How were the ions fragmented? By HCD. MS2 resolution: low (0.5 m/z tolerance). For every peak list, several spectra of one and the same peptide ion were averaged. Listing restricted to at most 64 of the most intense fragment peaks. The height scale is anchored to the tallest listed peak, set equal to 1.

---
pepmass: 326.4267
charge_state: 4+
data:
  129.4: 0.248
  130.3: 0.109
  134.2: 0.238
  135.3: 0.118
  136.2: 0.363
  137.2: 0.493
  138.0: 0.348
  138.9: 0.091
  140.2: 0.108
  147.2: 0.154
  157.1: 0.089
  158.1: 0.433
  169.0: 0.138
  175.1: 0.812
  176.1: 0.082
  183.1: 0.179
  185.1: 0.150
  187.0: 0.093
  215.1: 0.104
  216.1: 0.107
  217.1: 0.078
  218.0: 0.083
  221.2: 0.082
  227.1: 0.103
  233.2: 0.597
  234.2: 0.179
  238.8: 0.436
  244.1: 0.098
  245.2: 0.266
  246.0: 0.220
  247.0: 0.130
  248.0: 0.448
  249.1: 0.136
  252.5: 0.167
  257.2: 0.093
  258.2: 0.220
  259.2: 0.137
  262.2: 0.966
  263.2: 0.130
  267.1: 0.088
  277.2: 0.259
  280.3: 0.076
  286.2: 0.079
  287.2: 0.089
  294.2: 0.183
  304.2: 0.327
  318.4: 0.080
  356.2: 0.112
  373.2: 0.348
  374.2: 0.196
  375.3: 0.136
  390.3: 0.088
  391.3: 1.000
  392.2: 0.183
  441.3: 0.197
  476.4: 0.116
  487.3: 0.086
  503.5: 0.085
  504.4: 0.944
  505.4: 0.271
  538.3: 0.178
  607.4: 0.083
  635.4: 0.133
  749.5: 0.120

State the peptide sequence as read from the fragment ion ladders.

Precursor: m/z 326.4267; charge: 4+; neutral mass: 1301.678 Da.

For the y series, read from the C-terminus and start from water plus a proton (19.018):
y1 175.1: +156.1 = R
y2 304.2: +129.1 = E
y3 441.3: +137.1 = H
From: last y ion; to: whole peptide (MH+); difference: 861.4 = a gap (residues unknown)

b ladder as read from the N-terminus, with a proton (1.007) as the base:
b2 294.2: +293.2 = a gap that could be H + R
b3 391.3: +97.1 = P
b4 504.4: +113.1 = L/I
b5 635.4: +131.0 = M
b6 749.5: +114.1 = N

Joining the ladders at b 749.5 and y 441.3: 112.9 = L/I

Combined: <gap 293.2>PLMNLHER. These steps give only the mass of each gap. Mass does not tell L from I, so L stands for either.

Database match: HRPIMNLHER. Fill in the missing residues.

The gap of 293.2 is HR, calculated 293.160.
Total: 1301.678 Da calculated, 1301.678 Da from the precursor.

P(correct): 0.99
Annotated peaks: 157.1 (y1-H2O) | 175.1 (y1) | 277.2 (b2-NH3) | 286.2 (y2-H2O) | 287.2 (y2-NH3) | 294.2 (b2) | 304.2 (y2) | 318.4 (b5 2+) | 391.3 (b3) | 392.2 (b3 iso1) | 441.3 (y3) | 476.4 (a4) | 487.3 (b4-NH3) | 504.4 (b4) | 635.4 (b5) | 749.5 (b6)